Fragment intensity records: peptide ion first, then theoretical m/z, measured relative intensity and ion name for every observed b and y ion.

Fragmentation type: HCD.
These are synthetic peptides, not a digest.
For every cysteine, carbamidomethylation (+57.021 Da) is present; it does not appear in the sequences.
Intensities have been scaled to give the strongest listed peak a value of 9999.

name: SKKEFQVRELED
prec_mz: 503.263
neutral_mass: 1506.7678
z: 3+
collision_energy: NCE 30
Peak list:
134.0448/9999 <y1>
216.1343/1500 <b2>
263.0874/700 <y2>
344.2292/300 <b3>
473.2718/800 <b4>
502.2878/1000 <b8++>
566.8091/3100 <b9++>
620.3402/400 <b5>
623.3511/8798 <b10++>
646.8277/1200 <y10++>
661.3151/1100 <y5>
687.8724/9799 <b11++>
760.3835/1400 <y6>

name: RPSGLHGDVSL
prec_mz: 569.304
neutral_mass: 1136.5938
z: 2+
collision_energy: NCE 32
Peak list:
110.0706/200 <imm H>
132.1019/200 <y1>
219.1339/900 <y2>
254.1611/100 <b2>
324.6824/800 <b6++>
353.1932/500 <b7++>
410.7067/9999 <b8++>
460.2408/3000 <b9++>
490.2508/200 <y5>
503.7569/2099 <b10++>
511.2987/800 <b5>
627.3097/200 <y6>
648.3576/1000 <b6>
705.3791/200 <b7>
820.4060/1100 <b8>
919.4744/400 <b9>

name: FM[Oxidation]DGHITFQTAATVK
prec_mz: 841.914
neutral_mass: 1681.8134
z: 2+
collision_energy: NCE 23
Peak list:
147.1128/1200 <y1>
246.1812/2500 <y2>
347.2289/2800 <y3>
410.1380/1000 <b3>
418.2660/1500 <y4>
590.3508/1100 <y6>
604.2184/3601 <b5>
633.2846/1100 <b11++>
637.3486/2800 <y12++>
668.8032/1300 <b12++>
694.8621/3200 <y13++>
717.3025/6498 <b6>
719.3270/1000 <b13++>
818.3502/1000 <b7>
865.4778/3000 <y8>
965.4186/900 <b8>
966.5255/9999 <y9>
1079.6095/5200 <y10>
1336.5990/1000 <b12>
1388.7168/1200 <y13>
1437.6467/1600 <b13>

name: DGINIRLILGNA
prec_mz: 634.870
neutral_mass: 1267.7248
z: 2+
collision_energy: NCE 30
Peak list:
173.0557/400 <b2>
204.0979/3100 <y2>
261.1194/2500 <y3>
286.1397/2700 <b3>
374.2034/2099 <y4>
391.7296/600 <b7++>
400.1827/1100 <b4>
448.2716/1000 <b8++>
487.2875/200 <y5>
504.8137/400 <b9++>
513.2667/700 <b5>
533.3244/300 <b10++>
669.3679/1600 <b6>
756.4727/1700 <y7>
782.4519/2600 <b7>
869.5567/1800 <y8>
895.5359/9999 <b8>
983.5997/4299 <y9>
1008.6201/7099 <b9>
1065.6415/3999 <b10>
1179.6844/400 <b11>

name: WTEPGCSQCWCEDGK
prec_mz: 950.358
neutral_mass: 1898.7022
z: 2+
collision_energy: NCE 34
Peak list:
147.1128/300 <y1>
204.1343/3798 <y2>
288.1343/1800 <b2>
319.1612/3300 <y3>
417.1768/600 <b3>
448.2038/2099 <y4>
608.2344/4899 <y5>
665.2365/200 <y10++>
693.7472/200 <y11++>
742.2736/9999 <y12++>
794.3138/3300 <y6>
954.3444/4099 <y7>
1082.4030/1400 <y8>
1169.4351/3000 <y9>
1329.4657/1000 <y10>
1386.4872/1600 <y11>
1483.5399/5097 <y12>
1612.5825/200 <y13>

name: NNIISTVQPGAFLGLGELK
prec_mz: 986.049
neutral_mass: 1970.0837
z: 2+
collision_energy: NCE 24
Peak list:
147.1128/100 <y1>
229.0931/2700 <b2>
260.1969/200 <y2>
342.1772/6098 <b3>
446.2609/700 <y4>
455.2613/2500 <b4>
542.2933/600 <b5>
559.3450/100 <y5>
616.3665/800 <y6>
643.3409/300 <b6>
729.4505/500 <y7>
742.4094/1100 <b7>
815.4642/200 <y16++>
870.4680/900 <b8>
876.5189/600 <y8>
947.5560/100 <y9>
967.5208/100 <b9>
1004.5775/500 <y10>
1095.5793/200 <b11>
1101.6302/9999 <y11>
1229.6888/4499 <y12>
1242.6477/100 <b12>
1328.7573/1700 <y13>
1429.8049/1400 <y14>
1516.8369/4199 <y15>
1525.8373/200 <b15>
1629.9210/1999 <y16>

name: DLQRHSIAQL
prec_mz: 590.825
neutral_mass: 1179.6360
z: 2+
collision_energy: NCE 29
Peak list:
132.1019/337 <y1>
229.1183/449 <b2>
260.1605/1686 <y2>
325.6721/337 <b5++>
331.1976/1124 <y3>
369.1881/3147 <b6++>
425.7301/2472 <b7++>
444.2816/112 <y4>
461.2487/5732 <b8++>
476.7698/449 <y8++>
513.2780/899 <b4>
525.2780/9999 <b9++>
531.3137/112 <y5>
533.3118/899 <y9++>
650.3369/1011 <b5>
668.3726/337 <y6>
737.3689/1349 <b6>
824.4737/337 <y7>
850.4530/2697 <b7>
921.4901/3484 <b8>
952.5323/337 <y8>
1049.5487/337 <b9>

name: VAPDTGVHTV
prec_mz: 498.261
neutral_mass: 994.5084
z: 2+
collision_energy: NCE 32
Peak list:
110.0706/1000 <imm H>
118.0863/100 <y1>
171.1128/2099 <b2>
219.1339/1700 <y2>
356.1928/2500 <y3>
413.2087/9999 <y8++>
439.7220/200 <b9++>
448.7273/600 <y9++>
512.2827/800 <y5>
613.3304/2900 <y6>
728.3574/3899 <y7>
825.4101/4399 <y8>
896.4472/200 <y9>

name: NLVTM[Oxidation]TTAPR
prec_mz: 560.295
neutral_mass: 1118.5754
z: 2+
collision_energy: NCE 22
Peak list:
175.1190/100 <y1>
228.1343/6601 <b2>
272.1717/2199 <y2>
327.2027/5297 <b3>
343.2088/1300 <y3>
346.6734/100 <y6++>
397.1973/800 <y7++>
428.2504/700 <b4>
444.2565/700 <y4>
446.7315/2199 <y8++>
503.2735/800 <y9++>
545.3042/1200 <y5>
575.2858/200 <b5>
676.3334/200 <b6>
692.3396/1400 <y6>
777.3811/200 <b7>
793.3873/9999 <y7>
848.4182/300 <b8>
892.4557/7699 <y8>

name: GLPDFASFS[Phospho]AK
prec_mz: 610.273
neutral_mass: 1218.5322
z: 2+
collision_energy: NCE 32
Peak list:
147.1128/3501 <y1>
171.1128/3798 <b2>
218.1499/2900 <y2>
385.1483/1300 <y3>
525.2206/9999 <y9++>
530.2609/700 <b5>
532.2167/900 <y4>
619.2487/4099 <y5>
690.2858/5200 <y6>
837.3542/8998 <y7>
952.3812/8398 <y8>
1049.4340/7699 <y9>

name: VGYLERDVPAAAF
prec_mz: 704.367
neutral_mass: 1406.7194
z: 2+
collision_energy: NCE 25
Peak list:
157.0972/200 <b2>
166.0863/4399 <y1>
237.1234/5400 <y2>
308.1605/1000 <y3>
320.1605/600 <b3>
379.1976/200 <y4>
417.2112/100 <b7++>
433.2445/200 <b4>
466.7455/1000 <b8++>
476.2504/6699 <y5>
488.2484/200 <y9++>
515.2719/1400 <b9++>
550.7904/6401 <b10++>
562.2871/100 <b5>
575.3188/200 <y6>
586.3090/9999 <b11++>
621.8275/4399 <b12++>
718.3882/100 <b6>
833.4152/1300 <b7>
846.4468/300 <y8>
932.4836/8598 <b8>
975.4894/600 <y9>
1029.5364/100 <b9>
1088.5735/400 <y10>
1100.5735/2300 <b10>
1171.6106/4399 <b11>
1242.6477/1500 <b12>
1308.6583/100 <y12>

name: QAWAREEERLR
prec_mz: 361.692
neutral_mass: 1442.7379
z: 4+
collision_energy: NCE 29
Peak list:
175.1190/1100 <y1>
222.6557/1000 <y3++>
287.1770/5898 <y4++>
288.2030/600 <y2>
329.8492/800 <y7+++>
351.6983/900 <y5++>
353.5282/9999 <y8+++>
386.1823/300 <b3>
415.5547/7997 <y9+++>
416.2196/1999 <y6++>
423.8827/200 <b10+++>
439.2337/3501 <y10+++>
529.7887/300 <y8++>

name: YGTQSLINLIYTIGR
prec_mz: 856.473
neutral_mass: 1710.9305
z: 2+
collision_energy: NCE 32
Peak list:
175.1190/500 <y1>
221.0921/1400 <b2>
232.1404/2300 <y2>
322.1397/1000 <b3>
345.2245/1200 <y3>
446.2722/2800 <y4>
450.1983/800 <b4>
537.2303/600 <b5>
609.3355/6000 <y5>
650.3144/500 <b6>
722.4196/4399 <y6>
763.3985/300 <b7>
835.5036/2800 <y7>
877.4414/200 <b8>
949.5466/9999 <y8>
990.5255/500 <b9>
1062.6306/9101 <y9>
1103.6095/100 <b10>
1175.7147/3798 <y10>
1262.7467/5800 <y11>
1390.8053/800 <y12>
1491.8529/100 <y13>
1548.8744/200 <y14>

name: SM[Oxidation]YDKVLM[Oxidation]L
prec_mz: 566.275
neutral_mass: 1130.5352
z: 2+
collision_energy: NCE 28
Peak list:
132.1019/1100 <y1>
235.0747/8197 <b2>
279.1373/5200 <y2>
392.2214/1700 <y3>
398.1380/900 <b3>
427.2098/500 <b7++>
449.2411/100 <y7++>
500.7275/1700 <b8++>
513.1650/900 <b4>
522.7589/500 <y8++>
641.2599/700 <b5>
734.4117/2500 <y6>
740.3284/2500 <b6>
853.4124/3798 <b7>
897.4750/9999 <y7>
1000.4478/1000 <b8>